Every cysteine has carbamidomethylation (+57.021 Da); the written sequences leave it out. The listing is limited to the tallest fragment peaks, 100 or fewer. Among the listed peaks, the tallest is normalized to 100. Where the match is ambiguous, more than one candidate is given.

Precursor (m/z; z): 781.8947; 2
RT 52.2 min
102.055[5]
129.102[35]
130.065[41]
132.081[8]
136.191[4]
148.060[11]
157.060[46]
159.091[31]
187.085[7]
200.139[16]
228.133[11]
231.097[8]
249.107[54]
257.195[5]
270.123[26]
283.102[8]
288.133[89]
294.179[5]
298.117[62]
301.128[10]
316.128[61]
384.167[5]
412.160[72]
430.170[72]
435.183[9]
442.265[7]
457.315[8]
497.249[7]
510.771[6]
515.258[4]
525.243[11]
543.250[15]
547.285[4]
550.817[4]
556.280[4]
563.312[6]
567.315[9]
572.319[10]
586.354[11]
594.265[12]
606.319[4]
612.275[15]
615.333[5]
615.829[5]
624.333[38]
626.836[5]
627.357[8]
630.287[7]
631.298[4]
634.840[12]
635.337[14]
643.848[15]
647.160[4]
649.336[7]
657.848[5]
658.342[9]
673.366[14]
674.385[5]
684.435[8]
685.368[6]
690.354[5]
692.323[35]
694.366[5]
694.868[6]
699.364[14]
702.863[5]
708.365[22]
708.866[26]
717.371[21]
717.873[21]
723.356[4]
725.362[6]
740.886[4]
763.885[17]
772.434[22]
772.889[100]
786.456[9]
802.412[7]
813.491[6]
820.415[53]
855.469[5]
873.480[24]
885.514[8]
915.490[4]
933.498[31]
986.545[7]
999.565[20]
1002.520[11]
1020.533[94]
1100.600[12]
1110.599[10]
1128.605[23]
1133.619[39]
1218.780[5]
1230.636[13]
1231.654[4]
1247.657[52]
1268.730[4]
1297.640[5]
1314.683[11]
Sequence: EWNLSIKKEWTE
Estimated confidence: 99%
Competing matches: none
PTMs: none
Share of listed intensity explained: 73%
Protein match: Rho GDP-dissociation inhibitor 2 (ARHGDIB, P52566)
Residues: 190-201
Species: Homo sapiens
Observed mass: 1561.775 Da
Identified fragments: 102.055 = a1 | 148.060 = y1 | 159.091 = immonium W | 200.139 = internal NL-CO | 228.133 = internal NL | 231.097 = y2-H2O | 249.107 = y2 | 257.195 = internal KK | 288.133 = a2 | 298.117 = b2-H2O | 301.128 = internal WN | 316.128 = b2 | 412.160 = b3-H2O | 430.170 = b3 | 435.183 = y3 | 457.315 = internal SIKK | 510.771 = y8++ | 515.258 = a4 | 525.243 = b4-H2O | 543.250 = b4 | 567.315 = y9++ | 572.319 = internal KKEW | 612.275 = b5-H2O | 615.333 = y10-H2O++ | 615.829 = y10-NH3++ | 624.333 = y10++ | 630.287 = b5 | 649.336 = b10-NH3++ | 657.848 = b10++ | 692.323 = y5 | 699.364 = b11-H2O++ | 708.365 = b11++ | 708.866 = y11-NH3++ | 717.371 = y11++ | 717.873 = y11++ isotope | 725.362 = b6-H2O | 772.889 = precursor-H2O++ | 802.412 = y6-H2O | 820.415 = y6 | 915.490 = y7-H2O | 933.498 = y7 | 999.565 = b8 | 1002.520 = y8-H2O | 1020.533 = y8 | 1100.600 = a9 | 1110.599 = b9-H2O | 1128.605 = b9 | 1133.619 = y9 | 1230.636 = y10-NH3 | 1247.657 = y10 | 1297.640 = b10-NH3 | 1314.683 = b10

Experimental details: Taxonomy: Homo sapiens. Frag. method: HCD.